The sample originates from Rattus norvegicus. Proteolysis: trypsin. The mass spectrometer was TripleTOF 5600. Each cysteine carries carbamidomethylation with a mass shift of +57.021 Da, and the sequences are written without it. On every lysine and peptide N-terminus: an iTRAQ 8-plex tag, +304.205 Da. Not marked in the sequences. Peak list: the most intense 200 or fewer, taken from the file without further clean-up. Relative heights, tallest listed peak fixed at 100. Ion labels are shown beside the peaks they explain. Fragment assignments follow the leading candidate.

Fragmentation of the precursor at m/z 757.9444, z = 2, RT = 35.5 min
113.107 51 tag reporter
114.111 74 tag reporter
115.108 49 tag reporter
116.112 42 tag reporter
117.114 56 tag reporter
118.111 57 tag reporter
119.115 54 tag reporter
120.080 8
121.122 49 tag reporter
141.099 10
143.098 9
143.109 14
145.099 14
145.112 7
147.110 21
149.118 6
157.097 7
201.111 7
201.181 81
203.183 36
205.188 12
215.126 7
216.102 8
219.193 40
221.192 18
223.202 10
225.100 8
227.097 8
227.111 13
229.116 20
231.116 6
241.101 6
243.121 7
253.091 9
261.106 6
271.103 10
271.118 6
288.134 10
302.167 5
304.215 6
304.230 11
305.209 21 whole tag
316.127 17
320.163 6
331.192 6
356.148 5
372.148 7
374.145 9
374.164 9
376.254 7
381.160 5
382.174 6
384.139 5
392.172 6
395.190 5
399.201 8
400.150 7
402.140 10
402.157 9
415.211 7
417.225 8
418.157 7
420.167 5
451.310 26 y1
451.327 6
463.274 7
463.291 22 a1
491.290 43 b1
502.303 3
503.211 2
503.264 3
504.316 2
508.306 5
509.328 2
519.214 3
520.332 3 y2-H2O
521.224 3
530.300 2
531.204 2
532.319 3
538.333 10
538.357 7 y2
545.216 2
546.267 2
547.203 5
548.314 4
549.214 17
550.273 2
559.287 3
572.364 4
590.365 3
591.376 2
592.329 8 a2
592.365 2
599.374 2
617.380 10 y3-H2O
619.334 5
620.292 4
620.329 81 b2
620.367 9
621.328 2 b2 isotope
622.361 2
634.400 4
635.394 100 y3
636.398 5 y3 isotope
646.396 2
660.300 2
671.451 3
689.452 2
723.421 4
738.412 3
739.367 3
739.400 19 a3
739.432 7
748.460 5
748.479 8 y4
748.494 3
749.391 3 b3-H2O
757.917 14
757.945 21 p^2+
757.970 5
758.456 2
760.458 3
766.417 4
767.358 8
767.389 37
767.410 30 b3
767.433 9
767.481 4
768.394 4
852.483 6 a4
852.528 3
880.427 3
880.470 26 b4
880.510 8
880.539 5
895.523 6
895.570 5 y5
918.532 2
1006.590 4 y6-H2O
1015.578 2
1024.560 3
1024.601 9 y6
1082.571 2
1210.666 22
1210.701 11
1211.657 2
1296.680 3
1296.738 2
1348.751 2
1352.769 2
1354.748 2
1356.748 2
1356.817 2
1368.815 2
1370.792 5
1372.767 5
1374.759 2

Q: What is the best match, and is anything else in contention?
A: WEFIPSK (very strong)

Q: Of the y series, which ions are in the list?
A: y1, y2, y3, y4, y5 and y6.

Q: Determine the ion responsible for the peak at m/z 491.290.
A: The peak at m/z 491.290 is assigned to b1, which represents the first residue (W), charge 1+.